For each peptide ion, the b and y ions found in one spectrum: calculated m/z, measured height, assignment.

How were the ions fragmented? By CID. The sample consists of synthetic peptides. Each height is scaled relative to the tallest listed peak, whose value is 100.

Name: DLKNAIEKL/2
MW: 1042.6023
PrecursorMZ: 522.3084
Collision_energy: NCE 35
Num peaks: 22
229.118 2 b2
236.132 1 b4^2
260.197 12 y2
271.650 1 b5^2
287.184 1 y5^2
328.192 1 b6^2
344.205 1 y6^2
357.213 2 b3
389.239 7 y3
392.714 1 b7^2
408.253 35 y7^2
464.795 100 y8^2
471.256 4 b4
502.324 5 y4
542.293 4 b5
573.361 7 y5
655.377 13 b6
687.404 27 y6
784.420 24 b7
815.499 12 y7
912.515 5 b8
928.583 1 y8

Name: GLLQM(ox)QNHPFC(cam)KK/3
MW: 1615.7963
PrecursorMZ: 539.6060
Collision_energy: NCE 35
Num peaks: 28
171.113 5 b2
275.208 1 y2
284.197 7 b3
340.183 3 y5^2
408.713 2 y6^2
412.255 2 b4
435.238 1 y3
465.734 5 y7^2
469.729 1 b8^2
518.256 14 b9^2
559.291 2 b5
582.307 1 y4
591.790 1 b10^2
603.281 41 y9^2
667.311 65 y10^2
671.805 1 b11^2
679.360 4 y5
687.349 1 b6
723.853 100 y11^2
735.853 5 b12^2
780.395 1 y12^2
801.392 1 b7
816.419 1 y6
930.461 1 y7
938.451 1 b8
1035.504 1 b9
1058.520 1 y8
1182.572 1 b10

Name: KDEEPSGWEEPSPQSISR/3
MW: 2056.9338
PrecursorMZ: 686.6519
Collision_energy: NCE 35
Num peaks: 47
244.129 3 b2
251.611 1 b4^2
262.151 9 y2
295.666 1 y5^2
300.137 1 b5^2
344.193 28 y6^2
372.164 1 b7^2
373.172 2 b3
375.235 4 y3
387.709 3 y7^2
436.235 95 y8^2
462.267 14 y4
465.204 9 b8^2
500.757 7 y9^2
502.214 22 b4
529.725 11 b9^2
565.278 4 y10^2
590.326 6 y5
594.246 85 b10^2
599.267 4 b5
642.773 10 b11^2
658.318 6 y11^2
686.289 1 b12^2
686.299 1 b6
687.378 1 y6
730.344 2 y13^2
734.815 1 b13^2
743.321 6 b7
774.410 9 y7
778.871 19 y14^2
798.844 6 b14^2
842.360 3 b15^2
843.392 2 y15^2
871.463 100 y8
898.902 14 b16^2
907.913 2 y16^2
929.400 16 b8
942.418 3 b17^2
965.427 3 y17^2
1000.506 10 y9
1058.443 19 b9
1129.548 3 y10
1187.485 45 b10
1284.538 1 b11
1315.628 1 y11
1371.570 3 b12
1372.649 3 y12

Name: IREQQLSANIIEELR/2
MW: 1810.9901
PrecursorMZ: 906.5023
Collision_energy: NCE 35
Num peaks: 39
270.192 4 b2
288.203 31 y2
399.235 11 b3
417.246 22 y3
428.238 1 b7^2
479.272 1 y8^2
520.778 7 b9^2
522.788 1 y9^2
527.294 7 b4
546.288 13 y4
577.320 11 b10^2
579.330 1 y10^2
633.862 2 b11^2
643.359 1 y11^2
655.352 13 b5
659.372 22 y5
698.383 5 b12^2
707.388 3 y12^2
762.904 3 b13^2
768.436 18 b6
772.456 14 y6
819.446 3 b14^2
849.960 8 y14^2
855.468 10 b7
886.499 21 y7
926.505 9 b8
957.536 28 y8
1040.548 23 b9
1044.568 73 y9
1153.632 29 b10
1157.652 47 y10
1266.716 34 b11
1285.711 22 y11
1395.759 61 b12
1413.770 19 y12
1524.802 100 b13
1542.812 31 y13
1637.886 27 b14
1698.913 1 y14

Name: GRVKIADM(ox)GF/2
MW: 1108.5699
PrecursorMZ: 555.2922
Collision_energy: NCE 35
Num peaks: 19
166.086 12 y1
214.130 8 b2
223.108 8 y2
313.198 10 b3
313.211 10 b6^2
370.143 54 y3
399.197 3 y7^2
441.293 53 b4
444.242 24 b8^2
448.731 3 y8^2
472.753 57 b9^2
485.170 15 y4
625.414 39 b6
669.291 17 y6
740.441 100 b7
797.386 6 y7
887.477 5 b8
896.455 5 y8
944.498 14 b9

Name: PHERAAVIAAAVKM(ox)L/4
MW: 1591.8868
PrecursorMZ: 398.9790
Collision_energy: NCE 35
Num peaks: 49
132.102 3 y1
174.092 1 b4^3
204.120 2 y3^2
221.450 1 b6^3
235.119 1 b2
253.654 17 y4^2
254.473 1 b7^3
279.137 3 y2
289.173 35 y5^2
292.168 1 b8^3
296.154 1 b5^2
315.847 8 b9^3
324.691 16 y6^2
331.672 1 b6^2
339.526 26 b10^3
360.210 4 y7^2
363.205 40 b11^3
381.206 17 b7^2
396.228 1 b12^3
407.232 32 y3
410.585 1 y12^3
416.752 2 y8^2
437.748 28 b8^2
438.926 7 b13^3
453.599 1 y13^3
466.286 4 y9^2
473.267 65 b9^2
487.938 38 b14^3
499.285 3 y14^3
506.301 49 y4
508.785 100 b10^2
520.263 1 b4
537.323 2 y11^2
544.304 59 b11^2
577.338 30 y5
591.300 1 b5
593.838 8 b12^2
615.374 1 y12^2
648.375 5 y6
657.886 25 b13^2
662.337 1 b6
719.412 1 y7
761.405 1 b7
832.496 1 y8
874.489 1 b8
945.526 1 b9
1016.564 1 b10
1087.601 1 b11
1186.669 1 b12

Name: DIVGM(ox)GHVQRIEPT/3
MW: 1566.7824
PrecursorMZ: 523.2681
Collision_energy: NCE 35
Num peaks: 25
217.118 1 y2
229.118 9 b2
328.187 2 b3
346.161 1 y3
363.666 1 b7^2
372.206 1 y6^2
385.208 1 b4
413.200 1 b8^2
421.740 1 y7^2
459.245 1 y4
477.229 1 b9^2
490.270 1 y8^2
532.244 1 b5
555.280 1 b10^2
592.298 1 y10^2
611.822 1 b11^2
615.346 1 y5
620.809 17 y11^2
670.343 100 y12^2
676.343 2 b12^2
724.869 1 b13^2
726.324 1 b7
743.405 1 y6
842.473 1 y7
979.532 1 y8

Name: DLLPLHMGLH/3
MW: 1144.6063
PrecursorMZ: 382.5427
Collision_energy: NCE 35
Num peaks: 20
156.077 12 y1
229.115 19 y4^2
229.118 19 b2
269.161 2 y2
297.644 4 y5^2
326.182 1 y3
342.202 6 b3
345.203 1 b6^2
354.187 3 y6^2
402.713 42 y7^2
410.723 1 b7^2
439.234 1 b8^2
439.255 1 b4
457.223 1 y4
459.255 100 y8^2
515.797 1 y9^2
552.339 1 b5
594.282 2 y5
707.366 1 y6
804.419 1 y7

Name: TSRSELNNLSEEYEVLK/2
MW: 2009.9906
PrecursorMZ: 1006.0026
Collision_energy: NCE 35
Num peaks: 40
345.188 8 b3
359.265 14 y3
432.220 4 b4
451.720 4 b8^2
488.308 20 y4
498.748 2 y8^2
555.290 4 y9^2
561.263 18 b5
612.311 6 y10^2
616.299 4 b11^2
651.371 31 y5
669.333 2 y11^2
674.347 25 b6
680.821 24 b12^2
762.352 24 b13^2
780.414 30 y6
788.390 24 b7
790.396 4 y13^2
826.874 44 b14^2
876.408 27 b15^2
902.433 41 b8
909.456 10 y7
911.963 4 y15^2
932.950 18 b16^2
955.479 5 y16^2
996.488 82 y8
1015.517 54 b9
1102.549 25 b10
1109.573 11 y9
1223.615 11 y10
1231.591 64 b11
1337.658 17 y11
1360.634 100 b12
1450.742 17 y12
1523.697 28 b13
1579.785 4 y13
1652.740 68 b14
1666.817 7 y14
1751.808 69 b15
1864.892 32 b16

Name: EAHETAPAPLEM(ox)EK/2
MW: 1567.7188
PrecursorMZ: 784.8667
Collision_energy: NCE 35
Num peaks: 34
276.155 1 y2
338.146 7 b3
404.185 1 b8^2
417.207 1 y7^2
423.191 3 y3
465.734 1 y8^2
467.188 9 b4
501.252 1 y9^2
509.254 1 b10^2
552.233 3 y4
568.236 9 b5
573.775 1 b11^2
616.297 2 y11^2
639.273 39 b6
647.293 1 b12^2
665.317 1 y5
684.827 46 y12^2
711.814 3 b13^2
720.345 11 y13^2
736.326 2 b7
762.370 26 y6
807.363 10 b8
833.407 3 y7
904.416 1 b9
930.460 100 y8
1001.497 24 y9
1017.500 2 b10
1102.545 28 y10
1146.543 3 b11
1231.588 10 y11
1293.578 1 b12
1368.646 1 y12
1422.621 2 b13
1439.683 1 y13

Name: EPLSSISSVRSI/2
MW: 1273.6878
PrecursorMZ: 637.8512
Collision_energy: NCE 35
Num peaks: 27
219.134 5 y2
227.103 1 b2
340.187 1 b3
375.235 43 y3
381.229 7 y7^2
424.745 1 y8^2
427.219 1 b4
468.261 4 y9^2
474.303 25 y4
514.251 2 b5
524.803 12 y10^2
528.788 2 b10^2
561.336 39 y5
572.304 2 b11^2
573.330 5 y11^2
627.335 4 b6
648.367 100 y6
714.367 2 b7
761.452 39 y7
801.399 1 b8
848.484 19 y8
900.467 2 b9
935.516 17 y9
1048.600 2 y10
1056.568 1 b10
1143.600 1 b11
1145.652 1 y11

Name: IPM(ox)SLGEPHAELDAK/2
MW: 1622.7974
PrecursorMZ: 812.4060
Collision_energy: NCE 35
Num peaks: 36
333.177 5 y3
358.180 5 b3
392.203 1 y7^2
445.212 7 b4
446.261 11 y4
505.251 5 y9^2
525.258 3 b10^2
533.762 2 y10^2
558.296 13 b5
575.304 9 y5
589.779 4 b11^2
590.304 4 y11^2
615.317 4 b6
633.820 4 y12^2
646.321 13 b12^2
646.341 13 y6
703.835 27 b13^2
707.338 31 y13^2
739.353 10 b14^2
744.360 27 b7
755.864 100 y14^2
783.400 21 y7
841.412 1 b8
880.452 83 y8
978.471 7 b9
1009.495 10 y9
1049.508 8 b10
1066.516 68 y10
1178.551 11 b11
1179.600 14 y11
1266.632 21 y12
1291.635 6 b12
1406.662 23 b13
1413.668 7 y13
1477.699 8 b14
1510.721 1 y14